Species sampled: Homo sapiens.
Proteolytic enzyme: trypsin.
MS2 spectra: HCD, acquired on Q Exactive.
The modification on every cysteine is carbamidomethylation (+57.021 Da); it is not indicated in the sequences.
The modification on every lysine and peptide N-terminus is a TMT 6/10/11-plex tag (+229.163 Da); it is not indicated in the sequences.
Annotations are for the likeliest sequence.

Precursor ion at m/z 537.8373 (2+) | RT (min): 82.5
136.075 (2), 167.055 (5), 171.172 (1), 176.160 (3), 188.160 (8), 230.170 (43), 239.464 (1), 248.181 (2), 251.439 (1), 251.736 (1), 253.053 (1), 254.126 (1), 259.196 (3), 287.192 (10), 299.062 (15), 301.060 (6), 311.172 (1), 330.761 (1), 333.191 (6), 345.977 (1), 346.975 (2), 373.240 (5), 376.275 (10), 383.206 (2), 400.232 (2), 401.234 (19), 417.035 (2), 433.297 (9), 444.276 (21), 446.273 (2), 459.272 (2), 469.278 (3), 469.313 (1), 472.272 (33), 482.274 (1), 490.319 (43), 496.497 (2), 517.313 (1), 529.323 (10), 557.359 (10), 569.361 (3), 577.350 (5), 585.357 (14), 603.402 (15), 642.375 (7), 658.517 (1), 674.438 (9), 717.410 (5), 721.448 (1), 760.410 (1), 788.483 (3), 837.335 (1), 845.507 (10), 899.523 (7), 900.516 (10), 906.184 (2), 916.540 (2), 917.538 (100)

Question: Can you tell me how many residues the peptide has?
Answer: A total of 7 residues.

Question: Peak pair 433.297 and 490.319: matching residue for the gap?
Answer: The spacing comes out at 57.022. That corresponds to glycine (G), residue mass 57.021.

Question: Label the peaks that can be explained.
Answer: 490.319: y3, 230.170: tag ion, 472.272: b3, 444.276: a3, 401.234: b2, 603.402: y4, 585.357: b4, 529.323: prec-NH3^2, 376.275: y1, 287.192: b1, 557.359: a4, 674.438: y5, 433.297: y2, 642.375: b5, 373.240: a2, 788.483: y6, 259.196: a1

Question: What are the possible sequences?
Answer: GNAIGGK (99%)

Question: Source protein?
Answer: Aldo-keto reductase family 1 member B10 (AKR1B10, O60218), residues 129 to 135.